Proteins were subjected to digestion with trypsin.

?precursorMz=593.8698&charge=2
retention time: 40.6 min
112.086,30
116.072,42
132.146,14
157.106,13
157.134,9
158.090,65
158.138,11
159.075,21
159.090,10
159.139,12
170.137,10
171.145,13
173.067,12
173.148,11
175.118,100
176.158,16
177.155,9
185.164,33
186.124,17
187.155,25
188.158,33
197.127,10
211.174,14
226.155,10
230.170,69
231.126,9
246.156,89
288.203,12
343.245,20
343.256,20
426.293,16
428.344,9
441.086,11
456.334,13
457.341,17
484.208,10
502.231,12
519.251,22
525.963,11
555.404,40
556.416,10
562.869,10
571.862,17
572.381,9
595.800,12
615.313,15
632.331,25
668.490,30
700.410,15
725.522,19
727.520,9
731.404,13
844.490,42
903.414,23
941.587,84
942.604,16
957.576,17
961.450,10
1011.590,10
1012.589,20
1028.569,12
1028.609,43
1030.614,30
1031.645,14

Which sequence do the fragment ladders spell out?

For the precursor at m/z 593.8698 in charge state 2+, the neutral mass is 1185.725 Da.

Stepping through the y ions from the C-terminus, beginning from water plus a proton (19.018):
y1 175.118: +156.100 = R
y2 246.156: +71.038 = A
y(n) 519.251: +273.095 = a gap, perhaps C(+57.02) + L/I, or S + W
y(n) 632.331: +113.080 = L/I
y(n) 731.404: +99.073 = V
y(n) 844.490: +113.086 = L/I
From the final y ion to the full peptide (MH+): 342.24 = L/I with the terminal +229.16

The b ions, taken from the N-terminus, build up from a proton (1.007):
b1 343.256: +342.249 = L/I with the terminal +229.16
b2 456.334: +113.078 = L/I
b3 555.404: +99.070 = V
b4 668.490: +113.086 = L/I
b5 725.522: +57.032 = G
b7 941.587: +216.065 = a gap, perhaps D + T, or E + S
Going from the last b ion to the whole peptide (MH+ minus water): 227.13 = a gap, perhaps A + R, or L/I + N, or Q + V

So far the sequence reads (tmt)-LLVLG[216.065 Da]AR, with masses in place of the unread parts. L stands for leucine or isoleucine, which have the same mass.

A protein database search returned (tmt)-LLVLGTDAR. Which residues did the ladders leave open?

Gap 216.065 -> TD (216.075)
Whole peptide: calculated 1185.728 Da, measured 1185.725.

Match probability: 99%
Assigned peaks: R-NH3 immonium at 112.086, y1-NH3 at 158.090, internal GT at 159.075, y1 at 175.118, cleaved tag at 230.170, y2 at 246.156, b1 at 343.256, a2 at 428.344, b2 at 456.334, y5-NH3 at 502.231, y5 at 519.251, b3 at 555.404, y6-NH3 at 615.313, y6 at 632.331, b4 at 668.490, b5 at 725.522, y7 at 731.404, y8 at 844.490, b7 at 941.587